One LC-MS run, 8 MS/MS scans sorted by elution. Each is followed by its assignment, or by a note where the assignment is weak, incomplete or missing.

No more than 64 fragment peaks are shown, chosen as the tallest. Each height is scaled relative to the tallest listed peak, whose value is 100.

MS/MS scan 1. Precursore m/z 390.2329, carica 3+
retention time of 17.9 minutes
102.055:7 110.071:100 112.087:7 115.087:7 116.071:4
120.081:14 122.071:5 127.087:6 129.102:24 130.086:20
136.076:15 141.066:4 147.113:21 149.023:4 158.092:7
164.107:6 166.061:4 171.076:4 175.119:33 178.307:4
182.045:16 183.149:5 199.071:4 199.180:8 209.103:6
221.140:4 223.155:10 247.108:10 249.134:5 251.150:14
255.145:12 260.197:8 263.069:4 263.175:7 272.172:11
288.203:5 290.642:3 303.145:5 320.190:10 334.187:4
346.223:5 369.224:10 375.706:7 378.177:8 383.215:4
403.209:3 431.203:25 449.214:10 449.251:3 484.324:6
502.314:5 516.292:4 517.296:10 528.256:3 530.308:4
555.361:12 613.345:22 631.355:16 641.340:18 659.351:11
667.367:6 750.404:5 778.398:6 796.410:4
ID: EYRPIHLLK
Certainty: confident
Close rivals: n/a
Elemental formula: C55H89N15O13; Bond coverage: 5 of 8; Order not fixed by the main ion series: E1-R3, P4-I5
Matched peaks: a1+ at 102.06 | H immonium at 110.07 | R-NH3 immonium at 112.09 | y1-H2O+ at 129.10 | y1-NH3+ at 130.09 | Y immonium at 136.08 | y1+ at 147.11 | y2+ at 260.20 | b3-H2O+ at 431.20 | b3+ at 449.21 | b4-H2O+ at 528.26 | int. YRPI at 530.31 | a5+ at 631.36 | b5-H2O+ at 641.34 | b5+ at 659.35 | b6-H2O+ at 778.40 | b6+ at 796.41

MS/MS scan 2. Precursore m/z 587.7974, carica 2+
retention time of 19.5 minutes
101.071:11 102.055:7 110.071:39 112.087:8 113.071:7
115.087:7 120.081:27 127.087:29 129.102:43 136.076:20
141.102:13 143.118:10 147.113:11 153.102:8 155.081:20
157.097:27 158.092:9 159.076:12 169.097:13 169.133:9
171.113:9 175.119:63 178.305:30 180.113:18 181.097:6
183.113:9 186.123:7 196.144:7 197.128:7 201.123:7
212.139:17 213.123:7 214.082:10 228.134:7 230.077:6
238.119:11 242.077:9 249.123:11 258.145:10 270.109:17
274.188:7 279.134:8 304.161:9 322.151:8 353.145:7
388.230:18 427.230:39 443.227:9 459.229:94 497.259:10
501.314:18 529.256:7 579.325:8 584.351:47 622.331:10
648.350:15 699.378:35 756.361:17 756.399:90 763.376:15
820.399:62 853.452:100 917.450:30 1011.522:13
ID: VGTPGDM[+15.9949]INVR
Certainty: confident
Close rivals: n/a
Elemental formula: C48H83N15O17S; Bond coverage: 9 of 10; Order not fixed by the main ion series: V1-G2
Matched peaks: R-NH3 immonium at 112.09 | a2+ at 129.10 | b2+ at 157.10 | y1-NH3+ at 158.09 | y1+ at 175.12 | b3+ at 258.15 | int. PGD at 270.11 | y2+ at 274.19 | y3+ at 388.23 | y8-CH4SO++ at 427.23 | y8++ at 459.23 | y4+ at 501.31 | y10-H2O++ at 529.26 | y5-CH4SO+ at 584.35 | y5+ at 648.35 | y6-CH4SO+ at 699.38 | y7-CH4SO+ at 756.40 | y6+ at 763.38 | y7+ at 820.40 | y8-CH4SO+ at 853.45 | y8+ at 917.45 | y10-CH4SO+ at 1011.52

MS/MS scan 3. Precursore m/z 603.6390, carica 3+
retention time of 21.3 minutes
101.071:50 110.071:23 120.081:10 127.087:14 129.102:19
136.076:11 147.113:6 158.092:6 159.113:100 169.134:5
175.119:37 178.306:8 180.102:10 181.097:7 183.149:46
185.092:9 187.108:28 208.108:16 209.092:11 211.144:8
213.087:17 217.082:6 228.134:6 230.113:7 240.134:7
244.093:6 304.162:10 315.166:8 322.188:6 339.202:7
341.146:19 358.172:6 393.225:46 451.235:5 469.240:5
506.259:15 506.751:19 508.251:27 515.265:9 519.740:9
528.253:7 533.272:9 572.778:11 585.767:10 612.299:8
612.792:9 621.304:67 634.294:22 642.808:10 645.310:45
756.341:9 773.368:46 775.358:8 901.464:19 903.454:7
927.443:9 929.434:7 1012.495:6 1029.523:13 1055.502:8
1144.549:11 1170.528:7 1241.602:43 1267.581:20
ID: unassigned

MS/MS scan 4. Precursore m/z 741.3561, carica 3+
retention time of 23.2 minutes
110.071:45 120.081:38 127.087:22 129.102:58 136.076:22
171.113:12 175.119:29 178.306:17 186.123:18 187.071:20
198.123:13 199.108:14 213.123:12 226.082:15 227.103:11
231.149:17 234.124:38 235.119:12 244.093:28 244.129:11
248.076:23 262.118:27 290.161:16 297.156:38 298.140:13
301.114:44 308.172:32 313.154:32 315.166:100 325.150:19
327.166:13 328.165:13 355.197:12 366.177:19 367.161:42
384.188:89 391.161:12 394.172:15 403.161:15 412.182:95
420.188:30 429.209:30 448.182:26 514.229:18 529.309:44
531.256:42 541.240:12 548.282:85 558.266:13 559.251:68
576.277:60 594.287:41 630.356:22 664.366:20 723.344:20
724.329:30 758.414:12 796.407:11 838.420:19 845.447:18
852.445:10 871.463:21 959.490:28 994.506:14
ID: no reliable match

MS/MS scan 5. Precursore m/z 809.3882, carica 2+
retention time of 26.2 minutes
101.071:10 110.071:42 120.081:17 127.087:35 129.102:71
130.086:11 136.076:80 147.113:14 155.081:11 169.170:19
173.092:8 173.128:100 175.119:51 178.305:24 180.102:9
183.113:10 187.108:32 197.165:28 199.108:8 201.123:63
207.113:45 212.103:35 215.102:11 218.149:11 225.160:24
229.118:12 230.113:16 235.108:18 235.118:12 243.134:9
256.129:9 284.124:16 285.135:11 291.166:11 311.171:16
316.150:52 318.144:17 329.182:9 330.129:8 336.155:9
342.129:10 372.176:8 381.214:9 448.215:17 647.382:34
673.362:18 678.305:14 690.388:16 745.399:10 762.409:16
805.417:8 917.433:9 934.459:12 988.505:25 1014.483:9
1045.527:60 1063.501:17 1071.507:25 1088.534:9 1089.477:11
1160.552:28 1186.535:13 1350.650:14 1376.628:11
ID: SLDVDGPEDSSGIK[+43.0058]R
Certainty: leaning
Close rivals: n/a
Matched peaks: a2+ at 173.13 | y1+ at 175.12 | b2-H2O+ at 183.11 | b2+ at 201.12 | int. GPE at 284.12 | b3+ at 316.15 | int. DVD at 330.13 | int. PED at 342.13 | y6-NH3+ at 673.36 | y6+ at 690.39 | y7+ at 805.42 | y8-NH3+ at 917.43 | y8+ at 934.46 | y9-NH3+ at 1014.48 | y10-NH3+ at 1071.51 | y10+ at 1088.53 | y11-NH3+ at 1186.54

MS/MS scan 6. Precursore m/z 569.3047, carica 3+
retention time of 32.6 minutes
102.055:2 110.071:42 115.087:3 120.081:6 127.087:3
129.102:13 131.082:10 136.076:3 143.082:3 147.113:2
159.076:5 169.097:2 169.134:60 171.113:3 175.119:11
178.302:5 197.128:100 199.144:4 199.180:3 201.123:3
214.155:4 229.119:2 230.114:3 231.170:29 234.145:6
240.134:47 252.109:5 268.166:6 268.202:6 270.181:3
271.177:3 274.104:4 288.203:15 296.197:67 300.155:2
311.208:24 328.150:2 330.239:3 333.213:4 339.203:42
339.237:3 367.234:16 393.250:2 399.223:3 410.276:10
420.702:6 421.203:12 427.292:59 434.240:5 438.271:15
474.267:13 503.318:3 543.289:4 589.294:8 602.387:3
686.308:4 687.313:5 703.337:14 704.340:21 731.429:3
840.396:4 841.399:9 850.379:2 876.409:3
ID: SADFKPTEVEVAVVSK
Certainty: fairly confident
Close rivals: n/a
Elemental formula: C76H124N18O26; Bond coverage: 9 of 15; Order not fixed by the main ion series: S1-A2, F4-E8, A12-V13
Matched peaks: E immonium at 102.06 | F immonium at 120.08 | y1-H2O+ at 129.10 | a2+ at 131.08 | y1+ at 147.11 | b2+ at 159.08 | y2+ at 234.15 | b3+ at 274.10 | y3+ at 333.21 | y5+ at 503.32 | y6+ at 602.39 | y7+ at 731.43 | b8+ at 876.41

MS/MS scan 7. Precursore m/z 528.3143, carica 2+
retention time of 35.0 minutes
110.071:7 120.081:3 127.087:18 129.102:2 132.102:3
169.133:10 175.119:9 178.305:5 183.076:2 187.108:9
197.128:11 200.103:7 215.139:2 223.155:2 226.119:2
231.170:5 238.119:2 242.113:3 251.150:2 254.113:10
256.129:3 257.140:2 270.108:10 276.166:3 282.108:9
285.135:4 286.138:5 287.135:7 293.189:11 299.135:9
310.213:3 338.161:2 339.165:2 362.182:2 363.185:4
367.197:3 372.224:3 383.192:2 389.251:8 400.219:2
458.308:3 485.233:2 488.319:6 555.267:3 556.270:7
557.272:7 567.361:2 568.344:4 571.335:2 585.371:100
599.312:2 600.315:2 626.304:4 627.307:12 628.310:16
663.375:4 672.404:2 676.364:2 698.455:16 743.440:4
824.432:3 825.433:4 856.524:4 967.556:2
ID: AQLAVDAVLR
Certainty: leaning
Close rivals: n/a
Matched peaks: y1+ at 175.12 | b2-NH3+ at 183.08 | b2+ at 200.10 | b4-NH3+ at 367.20 | y7++ at 372.22 | y4+ at 458.31 | y6+ at 672.40 | y7+ at 743.44 | y8+ at 856.52 | y9-NH3+ at 967.56

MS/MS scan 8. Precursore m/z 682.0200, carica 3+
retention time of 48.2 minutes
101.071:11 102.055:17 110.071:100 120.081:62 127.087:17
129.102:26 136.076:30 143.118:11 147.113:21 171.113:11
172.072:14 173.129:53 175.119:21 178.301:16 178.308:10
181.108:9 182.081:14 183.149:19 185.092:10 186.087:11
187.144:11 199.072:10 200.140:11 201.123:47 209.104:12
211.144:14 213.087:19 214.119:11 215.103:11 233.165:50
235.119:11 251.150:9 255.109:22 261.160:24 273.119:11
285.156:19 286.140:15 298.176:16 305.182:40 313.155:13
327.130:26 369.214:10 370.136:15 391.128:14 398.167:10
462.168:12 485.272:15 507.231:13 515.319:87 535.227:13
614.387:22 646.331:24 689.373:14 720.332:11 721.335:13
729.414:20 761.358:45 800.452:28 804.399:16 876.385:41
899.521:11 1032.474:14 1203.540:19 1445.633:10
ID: SLVNAVDDTTEVADVPISAK
Certainty: fairly confident
Close rivals: n/a
Elemental formula: C87H146N22O34; Bond coverage: 9 of 19; Order not fixed by the main ion series: S1-L2, V3-A5, V6-E11, P16-I17, S18-A19
Matched peaks: E immonium at 102.06 | y1-H2O+ at 129.10 | y1+ at 147.11 | a2+ at 173.13 | y2-H2O+ at 200.14 | b2+ at 201.12 | int. VNA at 285.16 | int. AVD at 286.14 | int. PIS at 298.18 | y3+ at 305.18 | int. PISA at 369.21 | b5+ at 485.27 | y5+ at 515.32 | y6+ at 614.39 | y7+ at 729.41 | y8+ at 800.45 | y9+ at 899.52

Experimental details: The sample was sourced from Scylla paramamosain. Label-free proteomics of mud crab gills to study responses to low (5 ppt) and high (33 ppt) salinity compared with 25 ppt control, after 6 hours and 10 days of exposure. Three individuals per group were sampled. Protease: trypsin. Instrument and fragmentation method: Orbitrap Fusion Lumos, HCD.